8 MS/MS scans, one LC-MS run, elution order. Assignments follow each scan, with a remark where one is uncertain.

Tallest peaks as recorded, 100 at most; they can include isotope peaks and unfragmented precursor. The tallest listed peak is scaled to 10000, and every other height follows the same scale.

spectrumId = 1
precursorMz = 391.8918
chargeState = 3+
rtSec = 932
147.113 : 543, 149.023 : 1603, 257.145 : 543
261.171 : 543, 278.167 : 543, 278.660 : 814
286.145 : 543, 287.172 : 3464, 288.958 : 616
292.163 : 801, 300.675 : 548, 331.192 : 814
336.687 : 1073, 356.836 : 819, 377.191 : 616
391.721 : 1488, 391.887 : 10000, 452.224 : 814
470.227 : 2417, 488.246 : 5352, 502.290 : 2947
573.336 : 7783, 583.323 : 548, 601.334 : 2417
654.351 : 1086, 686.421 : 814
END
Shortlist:
  ERTTIAQQVK: very high
Protein's organism: Mus musculus
Fragment assignments: [(147.113, "y1+"), (502.290, "y4+"), (573.336, "y5+"), (287.172, "y5++"), (686.421, "y6+"), (488.246, "b4+"), (601.334, "b5+"), (336.687, "b6++"), (278.660, "y5-NH3++"), (583.323, "b5-H2O+"), (292.163, "b5-H2O++"), (654.351, "b6-H2O+")]

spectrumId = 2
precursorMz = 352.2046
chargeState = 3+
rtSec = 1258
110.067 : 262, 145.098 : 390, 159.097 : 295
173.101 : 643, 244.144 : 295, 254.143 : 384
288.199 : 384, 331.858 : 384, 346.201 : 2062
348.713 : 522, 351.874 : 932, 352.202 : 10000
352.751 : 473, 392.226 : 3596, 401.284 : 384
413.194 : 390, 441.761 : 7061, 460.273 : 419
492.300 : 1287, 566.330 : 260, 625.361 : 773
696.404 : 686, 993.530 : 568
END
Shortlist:
  ATVSASHIIR: very high
Protein's organism: Mus musculus
Fragment assignments: [(288.199, "y2+"), (401.284, "y3+"), (696.404, "y6+"), (348.713, "y6++"), (392.226, "y7++"), (441.761, "y8++"), (145.098, "a2+"), (346.201, "prec-H2O+++"), (352.202, "prec+++")]

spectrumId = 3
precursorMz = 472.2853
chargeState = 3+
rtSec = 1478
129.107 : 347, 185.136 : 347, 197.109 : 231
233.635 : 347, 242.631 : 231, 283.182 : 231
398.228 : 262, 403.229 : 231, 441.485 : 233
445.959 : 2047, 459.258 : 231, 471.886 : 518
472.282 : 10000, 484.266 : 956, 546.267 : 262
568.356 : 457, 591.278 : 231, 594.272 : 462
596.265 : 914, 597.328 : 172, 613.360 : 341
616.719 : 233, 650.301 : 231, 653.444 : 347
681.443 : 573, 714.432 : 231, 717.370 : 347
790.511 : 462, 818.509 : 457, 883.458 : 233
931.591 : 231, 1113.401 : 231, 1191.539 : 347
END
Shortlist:
  GRLQILHIHTAR: high
Protein's organism: Mus musculus
Fragment assignments: [(484.266, "y4+"), (242.631, "y4++"), (568.356, "b5+"), (681.443, "b6+"), (818.509, "b7+"), (931.591, "b8+"), (233.635, "y4-H2O++"), (717.370, "y6-NH3+"), (790.511, "a7+")]

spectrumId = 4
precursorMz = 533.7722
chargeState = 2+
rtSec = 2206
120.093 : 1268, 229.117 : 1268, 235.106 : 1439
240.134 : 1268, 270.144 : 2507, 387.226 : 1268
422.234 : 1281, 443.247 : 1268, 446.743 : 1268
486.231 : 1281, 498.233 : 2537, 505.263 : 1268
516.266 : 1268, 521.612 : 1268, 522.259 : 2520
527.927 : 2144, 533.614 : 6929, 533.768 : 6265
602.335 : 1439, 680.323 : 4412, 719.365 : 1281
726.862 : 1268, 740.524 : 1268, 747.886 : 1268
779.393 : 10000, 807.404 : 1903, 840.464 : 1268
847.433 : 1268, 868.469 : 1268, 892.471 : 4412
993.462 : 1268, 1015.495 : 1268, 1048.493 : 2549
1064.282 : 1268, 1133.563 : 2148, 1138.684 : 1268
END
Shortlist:
  SSLVEEFQK: very high
Fragment assignments: [(422.234, "y3+"), (680.323, "y5+"), (779.393, "y6+"), (892.471, "y7+"), (446.743, "y7++"), (387.226, "b4+"), (516.266, "b5+"), (270.144, "b3-H2O+"), (229.117, "int(VE)")]

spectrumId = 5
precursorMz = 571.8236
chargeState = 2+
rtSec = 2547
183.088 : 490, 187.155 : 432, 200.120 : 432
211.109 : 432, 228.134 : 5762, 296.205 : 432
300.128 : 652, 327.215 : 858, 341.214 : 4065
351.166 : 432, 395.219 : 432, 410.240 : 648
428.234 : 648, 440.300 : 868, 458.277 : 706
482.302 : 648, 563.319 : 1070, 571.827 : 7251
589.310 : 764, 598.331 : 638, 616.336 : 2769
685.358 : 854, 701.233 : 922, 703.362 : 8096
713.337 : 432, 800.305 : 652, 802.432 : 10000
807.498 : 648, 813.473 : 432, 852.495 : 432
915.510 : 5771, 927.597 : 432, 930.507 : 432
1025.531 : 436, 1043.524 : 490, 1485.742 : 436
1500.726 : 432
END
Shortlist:
  LNIVSPDLSGK: very high
Protein's organism: Mus musculus
Fragment assignments: [(616.336, "y6+"), (703.362, "y7+"), (802.432, "y8+"), (915.510, "y9+"), (228.134, "b2+"), (341.214, "b3+"), (852.495, "b8+"), (598.331, "y6-H2O+"), (685.358, "y7-H2O+"), (211.109, "b2-NH3+"), (563.319, "prec-NH3++"), (571.827, "prec++")]

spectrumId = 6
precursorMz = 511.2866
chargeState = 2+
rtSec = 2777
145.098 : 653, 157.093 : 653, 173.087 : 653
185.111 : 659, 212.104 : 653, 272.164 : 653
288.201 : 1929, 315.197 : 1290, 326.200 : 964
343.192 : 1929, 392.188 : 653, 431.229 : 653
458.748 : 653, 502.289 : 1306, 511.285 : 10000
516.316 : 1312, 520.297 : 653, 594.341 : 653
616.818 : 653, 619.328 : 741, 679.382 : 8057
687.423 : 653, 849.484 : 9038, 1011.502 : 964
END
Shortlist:
  ATGLYLDLR: very high
Protein's organism: Mus musculus
Fragment assignments: [(288.201, "y2+"), (516.316, "y4+"), (679.382, "y5+"), (849.484, "y7+"), (343.192, "b4+"), (212.104, "b3-H2O+"), (145.098, "a2+"), (502.289, "prec-H2O++"), (511.285, "prec++")]

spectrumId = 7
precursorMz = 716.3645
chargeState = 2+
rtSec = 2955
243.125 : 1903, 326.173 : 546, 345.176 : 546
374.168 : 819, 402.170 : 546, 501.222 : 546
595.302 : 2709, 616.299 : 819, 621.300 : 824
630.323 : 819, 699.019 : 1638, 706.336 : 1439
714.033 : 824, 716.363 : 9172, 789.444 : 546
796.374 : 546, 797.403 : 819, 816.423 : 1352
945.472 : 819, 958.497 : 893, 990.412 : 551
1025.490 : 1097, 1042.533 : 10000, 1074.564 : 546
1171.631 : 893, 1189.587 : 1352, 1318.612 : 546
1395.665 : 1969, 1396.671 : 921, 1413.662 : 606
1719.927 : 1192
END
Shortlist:
  LEFPEVSINNNR: high
Protein's organism: Mus musculus
Fragment assignments: [(630.323, "y5+"), (816.423, "y7+"), (945.472, "y8+"), (1042.533, "y9+"), (1189.587, "y10+"), (595.302, "y10++"), (1318.612, "y11+"), (616.299, "b5+"), (1025.490, "y9-NH3+"), (716.363, "prec++"), (326.173, "int(PEV)"), (374.168, "int(EFP)")]

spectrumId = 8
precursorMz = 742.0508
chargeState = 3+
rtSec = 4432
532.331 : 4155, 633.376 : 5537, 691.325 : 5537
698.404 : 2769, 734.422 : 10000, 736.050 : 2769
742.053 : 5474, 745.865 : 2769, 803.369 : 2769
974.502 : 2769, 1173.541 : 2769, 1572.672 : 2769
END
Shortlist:
  EFDSISRLDQWLTTMLLR: low
Fragment assignments: [(532.331, "y4+"), (633.376, "y5+"), (734.422, "y6+"), (974.502, "y16++"), (745.865, "b12++"), (1173.541, "b10-H2O+"), (736.050, "prec-H2O+++"), (742.053, "prec+++")]

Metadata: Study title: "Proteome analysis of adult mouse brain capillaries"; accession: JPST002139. The biological source of the sample is Mus musculus. Sample conditions: time: adult. The peptides result from digestion with trypsin. Recorded on TripleTOF 5600.